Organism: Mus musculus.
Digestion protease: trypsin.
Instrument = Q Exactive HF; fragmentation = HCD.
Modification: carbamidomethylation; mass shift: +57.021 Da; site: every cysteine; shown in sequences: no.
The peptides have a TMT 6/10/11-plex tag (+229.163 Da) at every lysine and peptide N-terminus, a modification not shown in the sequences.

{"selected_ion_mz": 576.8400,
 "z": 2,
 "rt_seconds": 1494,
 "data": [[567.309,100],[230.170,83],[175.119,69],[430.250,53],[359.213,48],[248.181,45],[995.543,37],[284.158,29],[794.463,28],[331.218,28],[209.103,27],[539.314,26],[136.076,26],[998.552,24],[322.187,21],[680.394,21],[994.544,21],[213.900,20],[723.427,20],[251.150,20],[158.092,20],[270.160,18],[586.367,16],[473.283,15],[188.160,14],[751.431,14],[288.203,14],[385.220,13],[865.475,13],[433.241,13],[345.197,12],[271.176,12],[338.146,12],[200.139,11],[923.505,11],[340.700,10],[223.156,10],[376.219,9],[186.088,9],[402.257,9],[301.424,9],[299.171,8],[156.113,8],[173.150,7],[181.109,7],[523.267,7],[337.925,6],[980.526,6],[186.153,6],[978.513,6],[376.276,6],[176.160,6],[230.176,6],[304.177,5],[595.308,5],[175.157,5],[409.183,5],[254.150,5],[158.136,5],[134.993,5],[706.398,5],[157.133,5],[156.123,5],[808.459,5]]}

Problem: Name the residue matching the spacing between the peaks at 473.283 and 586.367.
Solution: Spacing 113.084 -> leucine or isoleucine (L/I), residue mass 113.084.

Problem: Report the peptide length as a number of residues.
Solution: 8 residues in total.

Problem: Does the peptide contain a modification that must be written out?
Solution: No, nothing to report.

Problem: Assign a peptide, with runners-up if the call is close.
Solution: EAHLANLR
Certainty: secure, 99%
Other contenders: -

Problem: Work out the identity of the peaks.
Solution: 158.092: y1-NH3 | 175.119: y1 | 181.109: internal AH-CO | 186.088: internal AN | 209.103: internal AH | 223.156: internal HL-CO | 230.170: tag ion | 251.150: internal HL | 271.176: y2-NH3 | 288.203: y2 | 299.171: internal LAN | 322.187: internal AHL | 331.218: a1 | 340.700: b4++ | 359.213: b1 | 376.219: b5++ | 385.220: y3-NH3 | 402.257: a2 | 430.250: b2 | 433.241: b6++ | 473.283: y4 | 539.314: a3 | 567.309: b3 | 586.367: y5 | 680.394: b4 | 706.398: y6-NH3 | 723.427: y6 | 751.431: b5 | 794.463: y7 | 865.475: b6